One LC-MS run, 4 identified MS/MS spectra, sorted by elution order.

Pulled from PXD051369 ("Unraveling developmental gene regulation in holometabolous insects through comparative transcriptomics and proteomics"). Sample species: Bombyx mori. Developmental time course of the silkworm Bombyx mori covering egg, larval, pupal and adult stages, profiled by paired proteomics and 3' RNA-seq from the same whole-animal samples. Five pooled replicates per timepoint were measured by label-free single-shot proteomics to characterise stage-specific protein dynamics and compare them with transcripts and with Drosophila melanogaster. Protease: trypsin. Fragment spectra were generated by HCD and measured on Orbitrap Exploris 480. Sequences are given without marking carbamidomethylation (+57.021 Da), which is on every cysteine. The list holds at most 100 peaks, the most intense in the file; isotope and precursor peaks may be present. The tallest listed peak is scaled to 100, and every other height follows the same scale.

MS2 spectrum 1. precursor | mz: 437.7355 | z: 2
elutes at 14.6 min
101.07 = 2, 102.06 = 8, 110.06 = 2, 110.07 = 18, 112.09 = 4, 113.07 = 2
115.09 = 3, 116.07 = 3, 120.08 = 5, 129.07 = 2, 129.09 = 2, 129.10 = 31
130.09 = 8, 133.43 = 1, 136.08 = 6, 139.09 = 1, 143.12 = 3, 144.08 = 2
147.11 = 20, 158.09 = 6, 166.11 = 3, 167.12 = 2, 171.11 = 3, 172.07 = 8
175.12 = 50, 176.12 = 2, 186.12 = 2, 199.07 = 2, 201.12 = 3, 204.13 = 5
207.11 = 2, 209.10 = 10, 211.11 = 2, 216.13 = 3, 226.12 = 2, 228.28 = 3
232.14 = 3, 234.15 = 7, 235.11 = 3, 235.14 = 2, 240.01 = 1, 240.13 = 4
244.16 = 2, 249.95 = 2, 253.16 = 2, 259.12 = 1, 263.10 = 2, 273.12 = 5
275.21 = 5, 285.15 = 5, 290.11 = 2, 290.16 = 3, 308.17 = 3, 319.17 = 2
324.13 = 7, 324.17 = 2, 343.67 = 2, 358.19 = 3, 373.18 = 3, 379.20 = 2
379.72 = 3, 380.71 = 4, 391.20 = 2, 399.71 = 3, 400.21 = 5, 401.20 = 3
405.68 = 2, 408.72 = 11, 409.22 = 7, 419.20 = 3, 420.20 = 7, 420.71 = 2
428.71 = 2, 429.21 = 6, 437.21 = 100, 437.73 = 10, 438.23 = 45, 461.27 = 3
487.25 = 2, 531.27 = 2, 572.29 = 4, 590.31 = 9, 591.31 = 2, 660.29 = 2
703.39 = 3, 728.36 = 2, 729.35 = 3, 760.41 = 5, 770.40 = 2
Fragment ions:
imm(E) 102.06
y1-H2O 129.10
y1-NH3 130.09
a2 144.08
y1 147.11
b2 172.07
y2 275.21
b3 285.15
y7++ 380.71
parent-NH3++ 429.21
parent++ 437.73
y4 461.27
y5-H2O 572.29
y5 590.31
y6 703.39
b7 728.36
y7 760.41
Interpretation: NGLEGEKK (99%)
Mass error: +1.0 ppm
Observed mass: 873.456 Da

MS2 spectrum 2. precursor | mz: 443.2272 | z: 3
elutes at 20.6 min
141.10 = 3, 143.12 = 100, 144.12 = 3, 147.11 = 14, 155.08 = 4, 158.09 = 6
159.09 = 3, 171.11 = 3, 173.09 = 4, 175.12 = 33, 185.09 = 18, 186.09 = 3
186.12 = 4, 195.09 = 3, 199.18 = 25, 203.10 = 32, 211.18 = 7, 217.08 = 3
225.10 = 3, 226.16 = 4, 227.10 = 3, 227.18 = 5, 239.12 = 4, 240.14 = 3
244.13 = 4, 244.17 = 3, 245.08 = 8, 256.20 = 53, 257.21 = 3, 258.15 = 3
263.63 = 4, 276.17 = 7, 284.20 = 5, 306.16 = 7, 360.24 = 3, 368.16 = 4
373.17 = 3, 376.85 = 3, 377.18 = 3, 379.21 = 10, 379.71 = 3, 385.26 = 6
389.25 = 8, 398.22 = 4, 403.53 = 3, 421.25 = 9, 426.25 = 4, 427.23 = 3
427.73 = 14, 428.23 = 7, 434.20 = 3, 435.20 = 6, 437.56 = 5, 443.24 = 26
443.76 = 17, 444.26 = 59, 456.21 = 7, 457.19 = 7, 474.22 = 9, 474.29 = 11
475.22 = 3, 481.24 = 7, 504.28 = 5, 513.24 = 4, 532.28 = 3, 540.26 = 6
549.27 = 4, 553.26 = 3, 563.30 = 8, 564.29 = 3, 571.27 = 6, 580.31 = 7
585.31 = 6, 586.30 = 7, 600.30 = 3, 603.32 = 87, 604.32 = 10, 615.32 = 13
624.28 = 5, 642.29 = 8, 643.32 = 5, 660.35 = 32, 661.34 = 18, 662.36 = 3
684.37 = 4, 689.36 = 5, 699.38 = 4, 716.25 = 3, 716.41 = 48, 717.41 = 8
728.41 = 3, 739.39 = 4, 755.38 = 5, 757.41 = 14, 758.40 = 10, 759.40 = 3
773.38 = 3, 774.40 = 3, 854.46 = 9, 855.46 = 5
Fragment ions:
y1-NH3 158.09
y1 175.12
b2-NH3 227.10
b2 244.13
y2 306.16
b3 373.17
y6++ 379.21
y6++ 13C 379.71
y7++ 427.73
y7++ 13C 428.23
y3 435.20
parent-NH3+++ 437.56
b4-H2O 456.21
b4-NH3 457.19
b4 474.22
b4 13C 475.22
b5-H2O 553.26
y4 563.30
b5 571.27
y10++ 600.30
y5-NH3 643.32
y5 660.35
y6-H2O 739.39
y6 757.41
y7 854.46
y7 13C 855.46
Interpretation: KDETPPPKEMR (99%)
Mass error: -0.3 ppm
Observed mass: 1326.660 Da

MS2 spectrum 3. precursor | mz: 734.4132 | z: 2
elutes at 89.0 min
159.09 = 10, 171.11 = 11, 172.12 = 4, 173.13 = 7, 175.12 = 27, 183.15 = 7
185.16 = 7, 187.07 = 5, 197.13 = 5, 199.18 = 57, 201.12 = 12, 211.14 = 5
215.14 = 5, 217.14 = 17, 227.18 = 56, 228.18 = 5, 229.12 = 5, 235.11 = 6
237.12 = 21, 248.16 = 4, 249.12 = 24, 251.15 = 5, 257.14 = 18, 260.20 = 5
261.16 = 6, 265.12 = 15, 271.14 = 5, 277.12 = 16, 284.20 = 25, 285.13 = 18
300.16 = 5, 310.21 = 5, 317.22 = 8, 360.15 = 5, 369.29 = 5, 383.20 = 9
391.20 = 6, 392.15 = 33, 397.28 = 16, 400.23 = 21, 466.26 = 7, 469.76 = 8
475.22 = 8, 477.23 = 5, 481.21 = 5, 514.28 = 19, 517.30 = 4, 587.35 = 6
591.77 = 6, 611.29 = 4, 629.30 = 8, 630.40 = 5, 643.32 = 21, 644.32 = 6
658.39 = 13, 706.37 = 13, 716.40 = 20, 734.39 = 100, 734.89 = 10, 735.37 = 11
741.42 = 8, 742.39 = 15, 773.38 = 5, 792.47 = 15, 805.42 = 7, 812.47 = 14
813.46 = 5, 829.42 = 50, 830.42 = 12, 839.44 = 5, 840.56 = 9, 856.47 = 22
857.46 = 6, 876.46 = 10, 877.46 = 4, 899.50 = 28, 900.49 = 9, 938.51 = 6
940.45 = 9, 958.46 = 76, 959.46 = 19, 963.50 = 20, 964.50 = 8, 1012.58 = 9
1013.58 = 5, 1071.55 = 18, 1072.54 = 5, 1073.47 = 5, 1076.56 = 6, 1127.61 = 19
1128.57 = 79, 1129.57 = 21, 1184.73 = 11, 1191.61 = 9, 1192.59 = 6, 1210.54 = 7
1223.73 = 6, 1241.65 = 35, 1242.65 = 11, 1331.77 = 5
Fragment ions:
int LG 171.11
y1 175.12
a2 199.18
int VE-CO 201.12
b2 227.18
b2 13C 228.18
int VE 229.12
int LLG 284.20
int GIE 300.16
a4 369.29
y3-NH3 383.20
b4 397.28
y3 400.23
y4 514.28
y5 643.32
y5 13C 644.32
y6 742.39
y7 829.42
y7 13C 830.42
y8-H2O 940.45
y8 958.46
y8 13C 959.46
y9 1071.55
y10 1128.57
y10 13C 1129.57
y11 1241.65
y11 13C 1242.65
Interpretation: LLLGIESVENPQR (99%)
Mass error: +1.7 ppm
Observed mass: 1466.812 Da
Likely also present: HFSASVPIVLVATK [z=2] - y2 248.16, b2 285.13, b6 629.30, y8 840.56, b9 938.51, y12 1184.73

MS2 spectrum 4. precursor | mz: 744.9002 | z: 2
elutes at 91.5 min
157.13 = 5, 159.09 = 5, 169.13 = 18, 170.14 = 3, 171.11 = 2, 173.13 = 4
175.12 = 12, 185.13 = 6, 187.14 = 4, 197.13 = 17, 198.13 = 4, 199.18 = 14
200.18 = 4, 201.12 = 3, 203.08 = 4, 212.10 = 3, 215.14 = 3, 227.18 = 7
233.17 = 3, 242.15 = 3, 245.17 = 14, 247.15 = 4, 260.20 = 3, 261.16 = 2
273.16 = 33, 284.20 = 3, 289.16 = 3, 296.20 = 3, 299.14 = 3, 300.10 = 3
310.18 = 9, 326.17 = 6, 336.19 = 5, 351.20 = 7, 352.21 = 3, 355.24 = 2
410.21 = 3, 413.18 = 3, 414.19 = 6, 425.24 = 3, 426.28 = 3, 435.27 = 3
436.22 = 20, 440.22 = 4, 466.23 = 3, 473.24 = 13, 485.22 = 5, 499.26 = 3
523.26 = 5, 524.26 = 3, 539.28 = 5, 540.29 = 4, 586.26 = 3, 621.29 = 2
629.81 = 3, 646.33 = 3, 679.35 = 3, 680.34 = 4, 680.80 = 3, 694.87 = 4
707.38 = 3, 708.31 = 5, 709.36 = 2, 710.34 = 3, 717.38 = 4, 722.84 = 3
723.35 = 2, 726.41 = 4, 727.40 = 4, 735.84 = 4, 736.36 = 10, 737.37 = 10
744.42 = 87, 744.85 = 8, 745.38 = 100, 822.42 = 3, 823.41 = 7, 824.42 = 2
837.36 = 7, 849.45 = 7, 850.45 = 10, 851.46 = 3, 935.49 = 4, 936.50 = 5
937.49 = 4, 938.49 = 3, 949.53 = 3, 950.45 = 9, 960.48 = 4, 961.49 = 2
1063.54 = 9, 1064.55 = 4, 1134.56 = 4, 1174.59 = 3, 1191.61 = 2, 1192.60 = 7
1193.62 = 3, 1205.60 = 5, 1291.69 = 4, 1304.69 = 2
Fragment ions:
a2 157.13
y1 175.12
b2 185.13
b3 284.20
b4 355.24
b5 426.28
y9-H2O++ 523.26
y5 621.29
y6 708.31
y7 837.36
y8 950.45
y9 1063.54
y9 13C 1064.55
y10 1134.56
y11 1205.60
y12 1304.69
Interpretation: AIVAALLESTSEER (99%)
Mass error: +1.8 ppm
Observed mass: 1487.786 Da